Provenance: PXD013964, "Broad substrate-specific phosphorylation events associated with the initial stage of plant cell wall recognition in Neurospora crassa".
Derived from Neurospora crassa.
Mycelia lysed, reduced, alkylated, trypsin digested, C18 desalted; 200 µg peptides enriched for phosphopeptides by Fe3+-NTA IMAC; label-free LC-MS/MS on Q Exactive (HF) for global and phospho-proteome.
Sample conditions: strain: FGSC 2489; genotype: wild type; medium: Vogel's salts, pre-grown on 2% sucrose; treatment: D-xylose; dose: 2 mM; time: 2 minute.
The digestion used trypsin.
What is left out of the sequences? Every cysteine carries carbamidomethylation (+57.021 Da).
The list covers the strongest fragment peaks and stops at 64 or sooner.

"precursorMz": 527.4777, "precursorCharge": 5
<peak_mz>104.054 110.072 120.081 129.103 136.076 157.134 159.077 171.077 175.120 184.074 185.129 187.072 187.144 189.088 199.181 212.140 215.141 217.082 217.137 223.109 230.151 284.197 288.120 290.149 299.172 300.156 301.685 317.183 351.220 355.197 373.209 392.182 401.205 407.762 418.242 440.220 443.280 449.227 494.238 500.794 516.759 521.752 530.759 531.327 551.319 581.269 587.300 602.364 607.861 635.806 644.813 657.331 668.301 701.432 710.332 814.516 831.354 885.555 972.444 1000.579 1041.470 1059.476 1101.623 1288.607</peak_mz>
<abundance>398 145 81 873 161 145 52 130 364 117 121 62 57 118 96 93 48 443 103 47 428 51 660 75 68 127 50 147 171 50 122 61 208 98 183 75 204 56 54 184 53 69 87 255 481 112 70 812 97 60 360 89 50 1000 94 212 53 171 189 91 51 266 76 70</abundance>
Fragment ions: 104.054 -> immonium M, 110.072 -> immonium H, 136.076 -> immonium Y, 157.134 -> int(AI-CO), 159.077 -> int(AS), 171.077 -> int(ST-H2O), 175.120 -> y1, 185.129 -> int(AI), 187.072 -> int(DA), 187.144 -> int(IT-CO), 189.088 -> int(ST), 212.140 -> b2-H2O, 215.141 -> int(IT), 217.082 -> int(TD), 230.151 -> b2, 284.197 -> int(AIV), 288.120 -> int(TDA), 290.149 -> y2, 299.172 -> b3-H2O, 300.156 -> b3-NH3, 301.685 -> y5^2+, 317.183 -> b3, 351.220 -> y6^2+, 392.182 -> int(YLD), 401.205 -> int(ITDA), 407.762 -> y7^2+, 418.242 -> y3, 440.220 -> b9-H2O^2+, 443.280 -> y8^2+, 449.227 -> b9^2+, 494.238 -> int(PSTHA), 500.794 -> y9^2+, 521.752 -> b10-H2O^2+, 530.759 -> b10^2+, 531.327 -> y4, 551.319 -> y10^2+, 581.269 -> int(PSTHAS), 587.300 -> b11^2+, 602.364 -> y5, 607.861 -> y11^2+, 635.806 -> b12-H2O^2+, 644.813 -> b12^2+, 701.432 -> y6, 710.332 -> b13^2+, 814.516 -> y7, 885.555 -> y8, 1000.579 -> y9, 1101.623 -> y10
Proposed peptide: TKSPSTHASYLDMITDAIVALKDR (prob. 99%)
PTMs: none
Formula: C114H189N31O38S
Calculated monoisotopic mass: 2632.3531 Da
Explained intensity: 80%
Bonds covered: 17 of 23
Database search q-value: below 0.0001
Protein match: Histone H1 (hH1, Q8J0U2)
Protein's organism: Neurospora crassa
Measured neutral mass: 2632.352 Da
Residues the ladder does not order: T1-K2, P4-S9